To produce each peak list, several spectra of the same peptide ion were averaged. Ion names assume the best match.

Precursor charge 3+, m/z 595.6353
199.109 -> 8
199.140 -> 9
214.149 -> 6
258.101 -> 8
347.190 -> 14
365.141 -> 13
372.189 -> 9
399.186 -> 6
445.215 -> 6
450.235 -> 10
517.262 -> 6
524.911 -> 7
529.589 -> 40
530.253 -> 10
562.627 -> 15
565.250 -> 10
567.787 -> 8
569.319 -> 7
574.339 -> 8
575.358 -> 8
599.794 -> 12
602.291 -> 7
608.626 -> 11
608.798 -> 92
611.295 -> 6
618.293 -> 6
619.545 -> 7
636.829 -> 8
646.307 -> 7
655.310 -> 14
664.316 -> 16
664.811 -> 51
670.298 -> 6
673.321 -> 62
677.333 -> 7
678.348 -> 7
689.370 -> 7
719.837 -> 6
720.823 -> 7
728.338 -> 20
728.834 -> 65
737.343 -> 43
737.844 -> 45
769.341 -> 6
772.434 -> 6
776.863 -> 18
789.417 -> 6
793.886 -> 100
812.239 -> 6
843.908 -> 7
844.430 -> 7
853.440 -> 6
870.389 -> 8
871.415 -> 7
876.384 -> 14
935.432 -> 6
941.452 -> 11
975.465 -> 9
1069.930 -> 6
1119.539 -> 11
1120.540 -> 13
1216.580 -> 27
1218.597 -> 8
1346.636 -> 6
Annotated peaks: 199.140 [b2] | 347.190 [y3] | 450.235 [y8-H2O++] | 529.589 [y14+++] | 569.319 [b5] | 574.339 [y5] | 599.794 [y11-H2O++] | 608.798 [y11++] | 664.316 [y12-H2O++] | 664.811 [y12-NH3++] | 673.321 [y12++] | 689.370 [y6] | 728.338 [y13-H2O++] | 728.834 [y13-NH3++] | 737.343 [y13++] | 737.844 [y13++ M+1] | 793.886 [y14++] | 1119.539 [y10] | 1120.540 [y10 M+1] | 1216.580 [y11]
Assignment: VVIQEPSDEVDNLAEK
How sure: 0.99
Other possibilities: none found
Modifications: none; Elemental formula: C76H125N19O30; Cleavages seen: 8 of 15

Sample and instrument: Sample species: Zea mays. Fragmentation: CID.